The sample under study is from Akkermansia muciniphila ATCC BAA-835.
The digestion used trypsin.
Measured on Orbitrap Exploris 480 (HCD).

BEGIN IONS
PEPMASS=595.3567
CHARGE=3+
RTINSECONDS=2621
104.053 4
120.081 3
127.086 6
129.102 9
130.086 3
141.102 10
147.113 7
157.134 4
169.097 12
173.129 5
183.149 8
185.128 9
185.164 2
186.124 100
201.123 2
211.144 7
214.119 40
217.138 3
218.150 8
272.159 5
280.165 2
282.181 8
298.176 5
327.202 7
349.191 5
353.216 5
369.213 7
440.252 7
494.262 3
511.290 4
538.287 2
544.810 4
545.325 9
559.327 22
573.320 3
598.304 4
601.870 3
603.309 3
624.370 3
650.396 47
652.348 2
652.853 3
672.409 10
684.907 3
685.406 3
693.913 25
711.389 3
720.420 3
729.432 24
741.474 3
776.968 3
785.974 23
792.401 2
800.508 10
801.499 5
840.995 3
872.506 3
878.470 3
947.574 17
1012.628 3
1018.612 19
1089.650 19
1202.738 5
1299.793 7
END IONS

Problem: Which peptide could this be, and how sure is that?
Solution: NVIASPLAAFKLPLMAK
Confidence in the match: 99%
Lower-ranked matches: -

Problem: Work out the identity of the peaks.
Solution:
104.05  imm. M
120.08  imm. F
129.10  y1-H2O
130.09  y1-NH3
147.11  y1
157.13  IA-CO internal
183.15  PL-CO internal
185.13  IA internal
186.12  a2
201.12  y2-NH3
211.14  PL internal
214.12  b2
218.15  y2
272.16  IAS internal
280.17  y5++
282.18  PLA internal
298.18  SPL internal
327.20  b3
349.19  y3
353.22  PLAA internal
369.21  IASP internal
545.33  y10++
559.33  y5
601.87  y11++
650.40  y12++
672.41  y6
684.91  y13-H2O++
685.41  y13-NH3++
693.91  y13++
720.42  y14-H2O++
729.43  y14++
776.97  y15-H2O++
785.97  y15++
800.51  y7
947.57  y8
1018.61  y9
1089.65  y10
1202.74  y11
1299.79  y12